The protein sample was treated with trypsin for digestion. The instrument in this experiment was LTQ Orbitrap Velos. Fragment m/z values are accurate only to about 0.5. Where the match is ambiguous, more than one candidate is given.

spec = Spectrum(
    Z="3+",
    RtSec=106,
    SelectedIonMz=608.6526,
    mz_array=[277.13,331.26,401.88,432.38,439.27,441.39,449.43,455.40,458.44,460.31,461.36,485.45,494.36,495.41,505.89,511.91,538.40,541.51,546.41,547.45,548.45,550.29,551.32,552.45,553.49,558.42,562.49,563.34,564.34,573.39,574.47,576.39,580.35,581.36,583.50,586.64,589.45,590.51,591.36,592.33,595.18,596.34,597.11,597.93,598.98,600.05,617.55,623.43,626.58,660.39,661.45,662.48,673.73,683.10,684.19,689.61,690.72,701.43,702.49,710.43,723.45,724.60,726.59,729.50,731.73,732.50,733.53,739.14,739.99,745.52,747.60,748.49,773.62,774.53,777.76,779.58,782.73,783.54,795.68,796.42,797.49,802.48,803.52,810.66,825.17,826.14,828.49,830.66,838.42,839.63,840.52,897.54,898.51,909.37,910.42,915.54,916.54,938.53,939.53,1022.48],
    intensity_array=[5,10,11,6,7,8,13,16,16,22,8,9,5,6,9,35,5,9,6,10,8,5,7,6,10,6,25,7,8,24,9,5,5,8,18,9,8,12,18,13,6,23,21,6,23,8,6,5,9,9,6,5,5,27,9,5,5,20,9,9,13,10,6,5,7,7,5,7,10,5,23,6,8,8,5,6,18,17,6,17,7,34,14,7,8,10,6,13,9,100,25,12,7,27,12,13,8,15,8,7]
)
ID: DHELDWLLTQLEAIK (high)
Modifications: none; Calculated mass: 1822.9465 Da; Error: -5.8 ppm; Matched intensity: 43%; Bond coverage: 8 of 14; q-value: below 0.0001; Observed mass: 1822.936 Da; Order not fixed by the main ion series: D1-W6, A13-I14
Peak annotations:
b14++ 839.63
b8++ 511.91
y7 802.48
b11++ 683.10
b7 909.37
b9++ 562.49
y5 573.39
b12++ 747.60
y4 460.31
y6 701.43
b6 796.42
b7++ 455.40
y8++ 458.44
y7 M+1 803.52
y8 915.54
b7 M+1 910.42
y7++ 401.88
y3 331.26
y6 M+1 702.49
b10++ 626.58
y5 M+1 574.47
y4 M+1 461.36
y8 M+1 916.54
b6 M+1 797.49
b8 1022.48